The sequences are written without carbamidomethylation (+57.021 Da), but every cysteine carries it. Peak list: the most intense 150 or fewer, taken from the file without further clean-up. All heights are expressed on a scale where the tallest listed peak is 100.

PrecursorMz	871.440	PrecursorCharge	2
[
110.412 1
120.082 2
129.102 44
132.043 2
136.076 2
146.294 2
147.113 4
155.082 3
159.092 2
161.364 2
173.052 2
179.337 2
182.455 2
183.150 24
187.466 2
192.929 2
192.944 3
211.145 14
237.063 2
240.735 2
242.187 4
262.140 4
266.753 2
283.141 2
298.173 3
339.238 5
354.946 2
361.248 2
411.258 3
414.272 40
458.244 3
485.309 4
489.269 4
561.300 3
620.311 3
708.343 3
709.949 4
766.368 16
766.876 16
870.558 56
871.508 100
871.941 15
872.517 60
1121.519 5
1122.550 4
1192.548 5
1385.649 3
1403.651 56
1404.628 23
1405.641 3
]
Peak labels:
- 1403.65: y13
- 129.10: y1-H2O
- 183.15: a2
- 766.37: y14++
- 766.88: y14++ M+1
- 211.15: b2
- 339.24: b3
- 1121.52: y10
- 1192.55: y11
- 262.14: y2
- 242.19: int(IK)
- 489.27: y4
- 147.11: y1
- 620.31: y5
- 1385.65: y13-H2O
- 458.24: int(VMNL)
- 283.14: int(PNA)
Hits:
1. PIKPNAGEESVMNLDK (confidence 99%)
Molecular formula: C74H124N20O26S
Bond coverage: 8 of 15
Protein's organism: Homo sapiens
Neutral mass: 1740.865 Da
Order not fixed by the main ion series: P1-I2, P4-N5, G7-V11, N13-L14

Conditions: Derived from Homo sapiens. These are HCD spectra.